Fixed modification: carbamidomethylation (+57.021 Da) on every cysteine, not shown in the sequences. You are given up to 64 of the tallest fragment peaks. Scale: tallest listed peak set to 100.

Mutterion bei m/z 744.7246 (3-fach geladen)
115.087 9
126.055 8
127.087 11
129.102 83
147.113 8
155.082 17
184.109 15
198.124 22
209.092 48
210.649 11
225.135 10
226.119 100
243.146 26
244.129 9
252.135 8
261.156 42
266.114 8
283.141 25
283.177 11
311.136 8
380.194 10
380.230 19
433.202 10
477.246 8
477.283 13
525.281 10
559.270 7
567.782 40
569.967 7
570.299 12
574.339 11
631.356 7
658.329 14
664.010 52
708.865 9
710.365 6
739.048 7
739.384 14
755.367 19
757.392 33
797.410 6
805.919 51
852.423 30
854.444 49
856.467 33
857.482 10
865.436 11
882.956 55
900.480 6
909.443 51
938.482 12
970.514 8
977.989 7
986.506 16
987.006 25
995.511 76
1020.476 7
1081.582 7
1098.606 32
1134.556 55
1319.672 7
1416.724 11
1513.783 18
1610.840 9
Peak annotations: y(1) +K at 147.113, y(2) +N at 261.156, y(4) +GD at 433.202, y(7) +PPQ at 755.367, y(8) +P at 852.423, y(9) +G at 909.443, y(11) +PQ at 1134.556, y(11)++ at 567.782, y(13) +GK at 1319.672, y(14) +P at 1416.724, y(14)++ at 708.865, y(15) +P at 1513.783, y(15)++ at 757.392, y(16) +P at 1610.840, y(16)++ at 805.919, y(17)++ +P at 854.444, y(18)++ +G at 882.956, y(20)++ +PQ at 995.511, y(20)+++ at 664.010, b(2) +NK at 243.146, b(5) +PQG at 525.281, b(10) at 970.514, b(11) +K at 1098.606, b(18)++ at 900.480, b(20)++ +GD at 986.506, y(1)-H2O at 129.102, y(2)-NH3 at 244.129, y(10)-NH3 at 1020.476, y(11)-NH3++ at 559.270, y(16)-NH3++ at 797.410, y(20)-NH3++ at 987.006, b(2)-H2O at 225.135, b(2)-NH3 at 226.119, b(10)-NH3++ at 477.246, b(11)-NH3 at 1081.582, b(20)-NH3++ at 977.989, parent-NH3+++ at 739.048, internal-GP-CO at 127.087, internal-GP at 155.082, internal-GPP at 252.135, internal-PQG at 283.141, internal-PGK at 283.177, internal-PQGP at 380.194, internal-PPGK at 380.230, internal-PPPGK at 477.283, internal-PPPPGK at 574.339, parent-NH3+++ M+1 at 739.384
Sequence: NKPQGPPPPGKPQGPPPQGDNK - confident
PTMs: none; Theoretical neutral mass: 2231.1447 Da; Mass error: +3.2 ppm; Intensity explained: 83%; Bonds covered: 15 of 21; From protein: Basic salivary proline-rich protein 2 (PRB2, P02812); Species: Homo sapiens; Residues the ladder does not order: N1-K2, P3-Q4, P12-Q13, P16-Q18, G19-D20

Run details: This one is from Homo sapiens. Recorded for this sample: material: stimulated saliva; extract: LysC and trypsin digest; method: nano-LC C18 reversed phase, Q Exactive HF, top12 DDA HCD. Fragmentation = HCD.